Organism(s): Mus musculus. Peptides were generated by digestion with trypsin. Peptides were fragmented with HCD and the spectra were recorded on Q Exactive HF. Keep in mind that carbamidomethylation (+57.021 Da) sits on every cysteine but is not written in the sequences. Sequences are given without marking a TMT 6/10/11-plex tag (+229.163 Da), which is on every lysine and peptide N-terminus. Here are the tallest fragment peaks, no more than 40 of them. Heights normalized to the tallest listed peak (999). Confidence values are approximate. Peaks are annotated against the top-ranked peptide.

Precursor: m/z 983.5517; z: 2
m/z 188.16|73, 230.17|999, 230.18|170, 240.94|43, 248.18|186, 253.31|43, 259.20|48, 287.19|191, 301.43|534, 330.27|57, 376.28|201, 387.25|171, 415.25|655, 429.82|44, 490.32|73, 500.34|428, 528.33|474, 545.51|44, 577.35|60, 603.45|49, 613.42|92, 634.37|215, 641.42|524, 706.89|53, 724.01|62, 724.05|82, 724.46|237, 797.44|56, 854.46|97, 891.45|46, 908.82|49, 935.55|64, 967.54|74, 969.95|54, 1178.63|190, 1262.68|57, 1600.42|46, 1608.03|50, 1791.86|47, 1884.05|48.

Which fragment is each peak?
y1	376.28
y2	490.32
y3	577.35
y4	634.37
y5	797.44
y6	854.46
y7	967.54
y9	1178.63
b1	287.19
b2	415.25
b3	528.33
b4	641.42
b5-CH4SO	724.46
b7-CH4SO	935.55
a1	259.20
a2	387.25
a3	500.34
a4	613.42
intact tag	230.17

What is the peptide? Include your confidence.
GQILM[Oxidation]PNIGYGSNK
Confidence: very high
Other candidates: -

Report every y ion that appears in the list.
y1, y2, y3, y4, y5, y6, y7 and y9.